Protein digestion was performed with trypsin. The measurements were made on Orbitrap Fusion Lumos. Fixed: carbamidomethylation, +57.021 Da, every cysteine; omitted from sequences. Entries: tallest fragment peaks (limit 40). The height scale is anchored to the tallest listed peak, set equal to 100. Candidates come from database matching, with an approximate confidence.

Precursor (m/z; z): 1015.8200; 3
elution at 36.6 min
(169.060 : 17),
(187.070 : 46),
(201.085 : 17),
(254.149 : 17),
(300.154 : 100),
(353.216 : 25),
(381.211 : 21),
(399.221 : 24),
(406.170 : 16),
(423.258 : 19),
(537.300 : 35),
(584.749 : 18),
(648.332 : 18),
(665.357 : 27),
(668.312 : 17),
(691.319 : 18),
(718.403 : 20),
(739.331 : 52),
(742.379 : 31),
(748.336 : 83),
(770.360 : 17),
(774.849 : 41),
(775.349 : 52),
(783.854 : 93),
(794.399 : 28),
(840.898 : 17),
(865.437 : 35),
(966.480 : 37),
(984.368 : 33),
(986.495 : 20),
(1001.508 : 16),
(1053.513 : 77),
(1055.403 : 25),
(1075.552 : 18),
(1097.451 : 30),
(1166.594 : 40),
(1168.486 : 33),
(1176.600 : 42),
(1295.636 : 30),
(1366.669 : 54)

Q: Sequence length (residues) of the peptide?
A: 27 residues long.

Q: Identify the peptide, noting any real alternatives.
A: EGLVLTNHHCGYNAIAELSTAEQNYLK
ID confidence: 0.99
Other possibilities: none in contention

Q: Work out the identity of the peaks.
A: 169.060 (b2-H2O); 187.070 (b2); 201.085 (internal AE); 300.154 (b3); 381.211 (b4-H2O); 399.221 (b4); 406.170 (internal QNY); 423.258 (y3); 537.300 (y4); 665.357 (y5); 691.319 (b12++); 739.331 (b13-H2O++); 748.336 (b13++); 774.849 (b14-H2O++); 775.349 (b14-H2O++ M+1); 783.854 (b14++); 794.399 (y6); 865.437 (y7); 966.480 (y8); 1001.508 (b9); 1053.513 (y9); 1166.594 (y10); 1295.636 (y11); 1366.669 (y12)